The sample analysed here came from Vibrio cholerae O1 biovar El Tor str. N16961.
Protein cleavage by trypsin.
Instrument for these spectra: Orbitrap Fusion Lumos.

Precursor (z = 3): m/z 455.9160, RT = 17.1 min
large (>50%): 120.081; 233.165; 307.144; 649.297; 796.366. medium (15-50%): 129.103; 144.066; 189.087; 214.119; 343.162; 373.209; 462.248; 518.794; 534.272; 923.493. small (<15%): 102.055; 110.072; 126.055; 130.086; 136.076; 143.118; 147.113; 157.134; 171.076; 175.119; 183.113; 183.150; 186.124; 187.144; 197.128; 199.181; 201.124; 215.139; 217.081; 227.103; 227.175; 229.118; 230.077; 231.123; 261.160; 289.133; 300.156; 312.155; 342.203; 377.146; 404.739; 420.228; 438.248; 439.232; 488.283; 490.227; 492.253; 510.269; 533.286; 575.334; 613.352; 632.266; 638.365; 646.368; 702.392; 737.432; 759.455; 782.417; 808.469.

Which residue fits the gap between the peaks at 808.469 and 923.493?
Gap: 115.024 | Match: aspartate (D) | Residue mass: 115.027

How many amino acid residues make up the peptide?
Residues: 12.

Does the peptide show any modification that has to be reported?
No, there is none to report.

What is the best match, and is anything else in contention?
DTLLDAVKHPEK
Match confidence: very high
Lower-ranked matches: none in contention

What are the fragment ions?
102.055 = imm(E) | 110.072 = imm(H) | 129.103 = y(1)-H2O | 130.086 = y(1)-NH3 | 147.113 = y(1) | 189.087 = a(2) | 217.081 = b(2) | 300.156 = internal LDA | 312.155 = b(3)-H2O | 342.203 = internal LLD | 373.209 = y(3) | 404.739 = y(7)++ | 420.228 = b(8)-NH3++ | 462.248 = y(8)++ | 492.253 = y(4)-H2O | 510.269 = y(4) | 518.794 = y(9)++ | 575.334 = y(10)++ | 638.365 = y(5) | 737.432 = y(6) | 808.469 = y(7) | 923.493 = y(8)

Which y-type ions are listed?
y1, y3, y4, y5, y6, y7, y8, y9 and y10.

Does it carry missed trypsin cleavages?
The enzyme failed to cut after K8, giving a count of 1.

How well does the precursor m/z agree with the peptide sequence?
Expected m/z 455.9173; deviation -2.8 ppm.

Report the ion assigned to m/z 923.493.
For m/z 923.493, the assignment is y(8): the last 8 residues (DAVKHPEK), charge 1+.